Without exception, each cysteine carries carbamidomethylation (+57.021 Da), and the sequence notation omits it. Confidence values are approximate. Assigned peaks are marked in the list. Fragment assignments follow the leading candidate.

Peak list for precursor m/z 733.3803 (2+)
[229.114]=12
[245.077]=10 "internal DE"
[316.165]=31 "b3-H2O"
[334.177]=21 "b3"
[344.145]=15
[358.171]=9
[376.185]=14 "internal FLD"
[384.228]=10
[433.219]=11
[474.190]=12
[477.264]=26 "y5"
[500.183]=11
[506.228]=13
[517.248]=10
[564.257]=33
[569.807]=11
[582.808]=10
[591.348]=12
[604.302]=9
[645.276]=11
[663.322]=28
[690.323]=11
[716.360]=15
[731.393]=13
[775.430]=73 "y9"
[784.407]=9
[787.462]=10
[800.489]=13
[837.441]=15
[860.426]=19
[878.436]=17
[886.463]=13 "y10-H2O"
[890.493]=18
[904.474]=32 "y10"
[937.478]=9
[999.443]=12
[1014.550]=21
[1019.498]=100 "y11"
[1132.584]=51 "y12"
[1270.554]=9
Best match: VSFLDEGGAITAASK (confidence 90%)
Mods: none; Elemental formula: C64H104N16O23; Calculated monoisotopic mass: 1464.7460 Da; Explained intensity: 48%; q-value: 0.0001; Neutral mass: 1464.746 Da; Residues the ladder does not order: V1-F3, G7-I10, T11-K15

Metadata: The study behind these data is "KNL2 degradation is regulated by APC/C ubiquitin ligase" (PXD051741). Biological source: Arabidopsis thaliana. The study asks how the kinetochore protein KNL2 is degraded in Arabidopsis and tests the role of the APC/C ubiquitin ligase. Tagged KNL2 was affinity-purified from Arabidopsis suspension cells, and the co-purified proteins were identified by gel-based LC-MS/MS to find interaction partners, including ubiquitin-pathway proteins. Recorded for this sample: extract: IgG bead affinity purification, in-gel tryptic digest. The protease here was trypsin. MS used: maXis.